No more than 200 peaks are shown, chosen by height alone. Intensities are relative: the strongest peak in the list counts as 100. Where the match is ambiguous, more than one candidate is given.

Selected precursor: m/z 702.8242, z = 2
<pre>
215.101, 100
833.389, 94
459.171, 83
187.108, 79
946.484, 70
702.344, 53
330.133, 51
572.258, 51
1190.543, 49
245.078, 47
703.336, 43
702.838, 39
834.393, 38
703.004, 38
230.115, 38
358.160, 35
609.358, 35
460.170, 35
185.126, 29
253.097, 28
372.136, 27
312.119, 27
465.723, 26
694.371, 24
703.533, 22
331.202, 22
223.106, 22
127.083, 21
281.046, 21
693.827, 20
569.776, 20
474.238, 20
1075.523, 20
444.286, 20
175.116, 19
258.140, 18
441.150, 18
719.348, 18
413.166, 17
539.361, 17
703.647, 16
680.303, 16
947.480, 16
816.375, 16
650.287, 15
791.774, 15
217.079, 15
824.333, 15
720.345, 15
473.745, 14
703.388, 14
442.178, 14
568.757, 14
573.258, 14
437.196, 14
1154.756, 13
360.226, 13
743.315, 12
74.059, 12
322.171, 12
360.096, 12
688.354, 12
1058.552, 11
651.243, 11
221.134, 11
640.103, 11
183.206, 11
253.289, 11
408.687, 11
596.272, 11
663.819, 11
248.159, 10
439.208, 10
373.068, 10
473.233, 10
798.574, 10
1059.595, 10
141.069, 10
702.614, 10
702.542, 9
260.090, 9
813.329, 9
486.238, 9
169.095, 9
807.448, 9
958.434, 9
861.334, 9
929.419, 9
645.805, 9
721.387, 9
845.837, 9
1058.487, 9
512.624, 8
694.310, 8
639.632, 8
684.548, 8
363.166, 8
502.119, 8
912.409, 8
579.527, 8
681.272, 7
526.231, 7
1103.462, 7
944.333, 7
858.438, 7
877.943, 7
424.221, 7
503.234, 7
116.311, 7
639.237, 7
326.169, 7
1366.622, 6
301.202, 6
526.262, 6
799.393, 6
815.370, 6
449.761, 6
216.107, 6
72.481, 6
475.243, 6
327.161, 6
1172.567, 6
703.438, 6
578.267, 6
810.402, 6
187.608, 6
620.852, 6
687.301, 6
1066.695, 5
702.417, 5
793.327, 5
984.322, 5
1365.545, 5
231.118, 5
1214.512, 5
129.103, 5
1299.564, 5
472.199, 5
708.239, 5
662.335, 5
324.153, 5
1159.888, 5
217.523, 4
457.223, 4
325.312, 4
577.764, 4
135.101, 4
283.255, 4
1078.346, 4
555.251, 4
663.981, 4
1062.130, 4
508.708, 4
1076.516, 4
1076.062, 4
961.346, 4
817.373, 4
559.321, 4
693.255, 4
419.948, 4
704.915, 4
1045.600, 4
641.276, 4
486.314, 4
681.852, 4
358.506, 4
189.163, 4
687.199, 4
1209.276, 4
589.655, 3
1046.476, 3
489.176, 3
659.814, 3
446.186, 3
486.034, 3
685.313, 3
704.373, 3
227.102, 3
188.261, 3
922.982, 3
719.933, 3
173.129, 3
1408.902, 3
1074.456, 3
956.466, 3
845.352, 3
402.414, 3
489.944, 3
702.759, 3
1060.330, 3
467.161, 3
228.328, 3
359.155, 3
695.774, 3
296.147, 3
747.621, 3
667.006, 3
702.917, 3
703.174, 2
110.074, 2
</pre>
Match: DVDEINGCDIGVR (almost certain, 99%)
Modifications: none; Precursor mass error: -0.9 ppm; Intensity explained: 40%; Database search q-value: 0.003; Order taken from the database: D1-V2, G11-V12
Ion assignments:
175.116: y1
187.108: a2
215.101: b2
216.107: b2 isotope
245.078: int DE
312.119: b3-H2O
330.133: b3
331.202: y3
358.160: int DEI
408.687: y8-NH3 2+
444.286: y4
459.171: b4
460.170: b4 isotope
472.199: int DEIN
473.745: y9 2+
559.321: y5
572.258: b5
573.258: b5 isotope
662.335: y6
693.827: p-H2O 2+
694.310: p-NH3 2+
719.348: y7
720.345: y7 isotope
743.315: b7
815.370: y8-H2O
816.375: y8-NH3
817.373: y8-NH3 isotope
833.389: y8
834.393: y8 isotope
944.333: b9-NH3
946.484: y9
947.480: y9 isotope
961.346: b9
1058.487: y10-NH3
1074.456: b10
1075.523: y10
1190.543: y11

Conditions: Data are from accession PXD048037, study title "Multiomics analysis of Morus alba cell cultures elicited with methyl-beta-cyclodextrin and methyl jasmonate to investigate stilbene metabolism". The sample analysed here came from Morus alba. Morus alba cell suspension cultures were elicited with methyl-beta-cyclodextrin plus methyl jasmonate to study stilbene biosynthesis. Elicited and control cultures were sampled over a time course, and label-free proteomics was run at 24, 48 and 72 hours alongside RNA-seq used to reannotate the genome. Experimental condition: material: suspension culture cells; extract: total protein, phenol extraction, tryptic digest. Peptides were produced with trypsin as the protease. Fragmentation by CID; spectra measured on 6550 iFunnel Q-TOF LC/MS.